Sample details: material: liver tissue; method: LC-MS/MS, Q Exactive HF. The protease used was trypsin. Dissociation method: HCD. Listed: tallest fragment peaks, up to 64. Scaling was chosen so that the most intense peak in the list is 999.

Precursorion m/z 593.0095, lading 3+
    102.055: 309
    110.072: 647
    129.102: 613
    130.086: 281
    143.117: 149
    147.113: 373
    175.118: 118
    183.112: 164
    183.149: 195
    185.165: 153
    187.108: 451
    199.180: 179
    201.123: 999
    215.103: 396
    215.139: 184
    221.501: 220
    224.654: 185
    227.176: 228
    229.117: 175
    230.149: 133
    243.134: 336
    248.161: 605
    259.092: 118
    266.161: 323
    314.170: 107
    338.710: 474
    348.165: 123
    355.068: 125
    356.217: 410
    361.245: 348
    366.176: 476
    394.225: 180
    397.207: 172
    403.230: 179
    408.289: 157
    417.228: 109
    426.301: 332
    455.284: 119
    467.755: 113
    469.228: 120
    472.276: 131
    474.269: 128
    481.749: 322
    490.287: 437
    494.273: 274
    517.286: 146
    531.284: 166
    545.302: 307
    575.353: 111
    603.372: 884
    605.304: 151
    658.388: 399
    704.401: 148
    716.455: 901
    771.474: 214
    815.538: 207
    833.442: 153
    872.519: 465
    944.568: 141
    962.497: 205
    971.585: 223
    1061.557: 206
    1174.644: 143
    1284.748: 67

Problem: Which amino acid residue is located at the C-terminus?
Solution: Lysine [K].

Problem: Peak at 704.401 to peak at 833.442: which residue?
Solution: Observed 129.041, residue mass 129.043, matched to glutamine (Q) with deamidation.

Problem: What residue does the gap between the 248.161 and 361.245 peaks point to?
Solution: Gap: 113.084 | Match: leucine or isoleucine (L/I) | Residue mass: 113.084

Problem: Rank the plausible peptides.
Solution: DLHKPIQ(deam)EVIIELTK (prob. 0.99)

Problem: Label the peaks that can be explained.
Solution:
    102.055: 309 immonium E
    110.072: 647 immonium H
    129.102: 613 y1-H2O
    130.086: 281 y1-NH3
    143.117: 149 ?
    147.113: 373 y1
    175.118: 118 ?
    183.112: 164 ?
    183.149: 195 ?
    185.165: 153 ?
    187.108: 451 ?
    199.180: 179 internal II-CO
    201.123: 999 a2
    215.103: 396 ?
    215.139: 184 internal LT
    221.501: 220 ?
    224.654: 185 ?
    227.176: 228 internal II
    229.117: 175 b2
    230.149: 133 y2-H2O
    243.134: 336 internal IQ(deam)
    248.161: 605 y2
    259.092: 118 internal Q(deam)E
    266.161: 323 internal HK
    314.170: 107 ?
    338.710: 474 ?
    348.165: 123 b3-H2O
    355.068: 125 ?
    356.217: 410 internal IIE
    361.245: 348 y3
    366.176: 476 b3
    394.225: 180 ?
    397.207: 172 ?
    403.230: 179 ?
    408.289: 157 ?
    417.228: 109 b7^2+
    426.301: 332 ?
    455.284: 119 internal EVII
    467.755: 113 ?
    469.228: 120 internal PIQ(deam)E
    472.276: 131 y4-H2O
    474.269: 128 ?
    481.749: 322 b8^2+
    490.287: 437 y4
    494.273: 274 b4
    517.286: 146 ?
    531.284: 166 b9^2+
    545.302: 307 ?
    575.353: 111 ?
    603.372: 884 y5
    605.304: 151 ?
    658.388: 399 ?
    704.401: 148 b6
    716.455: 901 y6
    771.474: 214 ?
    815.538: 207 ?
    833.442: 153 b7
    872.519: 465 ?
    944.568: 141 y8
    962.497: 205 b8
    971.585: 223 ?
    1061.557: 206 b9
    1174.644: 143 b10
    1284.748: 67 ?

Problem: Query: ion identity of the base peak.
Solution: Identity of m/z 201.123: a2 - the first 2 residues (DL), charge 1+, minus CO.

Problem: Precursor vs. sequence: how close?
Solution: Since the calculated m/z is 593.0084, the error works out to +1.9 ppm.

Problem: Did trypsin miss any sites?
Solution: None.